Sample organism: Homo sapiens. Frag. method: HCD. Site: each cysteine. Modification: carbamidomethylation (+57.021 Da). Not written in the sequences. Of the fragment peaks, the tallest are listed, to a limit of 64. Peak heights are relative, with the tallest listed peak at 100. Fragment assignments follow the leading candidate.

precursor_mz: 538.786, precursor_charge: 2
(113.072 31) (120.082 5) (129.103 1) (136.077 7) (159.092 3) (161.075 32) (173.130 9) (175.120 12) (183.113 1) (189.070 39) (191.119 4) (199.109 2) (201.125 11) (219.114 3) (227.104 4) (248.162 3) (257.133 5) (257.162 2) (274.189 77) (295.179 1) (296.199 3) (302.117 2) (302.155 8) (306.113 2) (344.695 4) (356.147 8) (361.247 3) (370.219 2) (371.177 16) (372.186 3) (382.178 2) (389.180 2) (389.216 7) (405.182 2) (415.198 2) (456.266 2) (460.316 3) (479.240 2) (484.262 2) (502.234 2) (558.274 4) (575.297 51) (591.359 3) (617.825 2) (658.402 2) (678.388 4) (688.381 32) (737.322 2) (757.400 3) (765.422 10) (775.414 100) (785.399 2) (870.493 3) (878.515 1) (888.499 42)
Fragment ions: 775.414 y6 | 274.189 y2 | 575.297 y4 | 888.499 y7 | 189.070 b2 | 688.381 y5 | 161.075 a2 | 371.177 b4-H2O | 175.120 y1 | 201.125 int LS | 173.130 int LS-CO | 302.155 b3 | 389.216 y3 | 558.274 y4-NH3 | 344.695 y5++ | 757.400 y6-H2O | 372.186 y3-NH3 | 870.493 y7-H2O | 159.092 immonium W | 257.162 y2-NH3 | 502.234 int SIWD | 484.262 b5-H2O | 302.117 int WD | 415.198 int IWD | 183.113 int LS-H2O
Peptide call: GMLSIWDVR - 0.99
Matched intensity: 79%
Backbone bonds with an ion: 7 of 8
Source protein: Nucleoporin Nup43 (NUP43, Q8NFH3)
Species: Homo sapiens